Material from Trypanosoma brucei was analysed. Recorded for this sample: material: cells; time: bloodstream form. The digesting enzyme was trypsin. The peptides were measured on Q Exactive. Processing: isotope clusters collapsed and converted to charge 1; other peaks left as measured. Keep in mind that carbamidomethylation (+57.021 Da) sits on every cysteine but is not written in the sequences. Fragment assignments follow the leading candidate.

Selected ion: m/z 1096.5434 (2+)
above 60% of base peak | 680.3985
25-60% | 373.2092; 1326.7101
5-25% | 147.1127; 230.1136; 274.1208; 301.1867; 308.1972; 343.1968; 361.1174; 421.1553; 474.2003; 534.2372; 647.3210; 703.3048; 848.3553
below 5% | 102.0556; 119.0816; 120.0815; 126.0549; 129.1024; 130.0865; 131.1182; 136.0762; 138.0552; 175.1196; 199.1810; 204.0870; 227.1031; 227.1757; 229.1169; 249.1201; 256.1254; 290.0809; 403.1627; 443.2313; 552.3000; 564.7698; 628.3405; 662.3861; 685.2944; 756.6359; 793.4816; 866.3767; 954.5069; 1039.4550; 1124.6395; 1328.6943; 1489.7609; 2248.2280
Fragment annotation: y6 (680.3985); y11 (1326.7101); y3 (373.2092); b2 (230.1136); int(CEA) (361.1174); int(PYCII) (647.3210); int(LC) (274.1208); int(PYCI) (534.2372); int(PYC) (421.1553); b3 (343.1968); int(IPP) (308.1972); y1 (147.1127); b7-H2O (848.3553); b6 (703.3048); int(LCEA) (474.2003); y6-H2O (662.3861); imm. Y (136.0762); y1-H2O (129.1024); int(II-CO) (199.1810); b6-H2O (685.2944); int(PE) (227.1031); y12 (1489.7609); b7 (866.3767); int(CE) (290.0809); int(LCE) (403.1627); y1-NH3 (130.0865); y7 (793.4816); int(II) (227.1757); imm. E (102.0556)
Putative IDs:
1) TQLCEAYPYCIIPPIPEK [90%]
Modifications: only the fixed ones; Chemical formula: C100H154N22O29S2; Calculated mass: 2191.0693 Da; Mass error: +1.3 ppm; Explained intensity: 87%; Bond coverage: 8 of 17; Organism: Trypanosoma brucei; Measured neutral mass: 2191.072 Da